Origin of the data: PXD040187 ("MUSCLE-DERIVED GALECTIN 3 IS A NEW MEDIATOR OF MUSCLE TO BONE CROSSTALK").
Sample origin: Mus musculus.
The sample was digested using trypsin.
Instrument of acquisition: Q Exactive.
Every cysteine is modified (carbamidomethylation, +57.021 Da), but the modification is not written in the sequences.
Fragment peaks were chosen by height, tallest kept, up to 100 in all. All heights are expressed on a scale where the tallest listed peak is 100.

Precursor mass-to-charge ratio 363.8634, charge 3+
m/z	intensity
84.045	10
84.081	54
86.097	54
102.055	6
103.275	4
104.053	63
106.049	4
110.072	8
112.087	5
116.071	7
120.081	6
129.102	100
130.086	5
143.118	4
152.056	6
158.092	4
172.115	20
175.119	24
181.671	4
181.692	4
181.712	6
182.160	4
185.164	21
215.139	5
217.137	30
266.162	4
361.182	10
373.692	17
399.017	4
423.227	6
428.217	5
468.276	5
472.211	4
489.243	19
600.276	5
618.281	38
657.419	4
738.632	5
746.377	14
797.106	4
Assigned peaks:
immonium E-H2O	84.045
immonium K-NH3	84.081
immonium L/I	86.097
immonium E	102.055
immonium M	104.053
immonium R-NH3	112.087
y(1)-NH3	158.092
y(1)	175.119
a(2)	217.137
y(3)	361.182
y(6)^2	373.692
y(7)^2	423.227
y(4)-NH3	472.211
y(4)	489.243
y(5)-H2O	600.276
y(5)	618.281
y(6)	746.377
Peptide call: MLVKEQGER
How sure: very strong
Mods: none
Monoisotopic mass: 1088.5648 Da
Intensity explained: 60%
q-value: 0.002
Protein: Coronin-1B (Coro1b, Q9WUM3)
Organism: Mus musculus